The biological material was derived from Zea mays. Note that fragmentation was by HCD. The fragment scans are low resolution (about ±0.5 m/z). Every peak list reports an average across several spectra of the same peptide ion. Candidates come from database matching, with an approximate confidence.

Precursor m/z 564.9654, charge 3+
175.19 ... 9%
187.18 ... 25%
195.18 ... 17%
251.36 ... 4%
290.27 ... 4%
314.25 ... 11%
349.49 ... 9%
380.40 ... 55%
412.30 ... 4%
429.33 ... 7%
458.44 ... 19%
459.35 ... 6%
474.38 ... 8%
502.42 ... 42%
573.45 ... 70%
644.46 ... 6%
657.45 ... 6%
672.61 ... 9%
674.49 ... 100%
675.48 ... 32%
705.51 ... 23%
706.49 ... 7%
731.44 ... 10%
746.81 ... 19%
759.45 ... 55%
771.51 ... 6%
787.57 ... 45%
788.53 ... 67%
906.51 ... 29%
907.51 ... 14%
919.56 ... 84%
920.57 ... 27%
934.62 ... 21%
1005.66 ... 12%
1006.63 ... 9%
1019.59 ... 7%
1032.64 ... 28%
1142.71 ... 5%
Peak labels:
* 187.18 = b2
* 314.25 = y3-17
* 380.40 = b8(2+)
* 502.42 = y5
* 573.45 = y6
* 657.45 = y7-17
* 674.49 = y7
* 675.48 = y7+i
* 731.44 = a8
* 759.45 = b8
* 787.57 = y8
* 906.51 = b9
* 907.51 = b9+i
* 934.62 = y9
* 1005.66 = y10
* 1006.63 = y10+i
* 1019.59 = b10
* 1142.71 = y11
Hits:
1. DAGIHGHAFLTAGNLAK [99%]
Theoretical neutral mass: 1691.8744 Da | Cleavages seen: 8 of 16 | Stretches of unproven order: D1-A2, G3-G6, G13-K17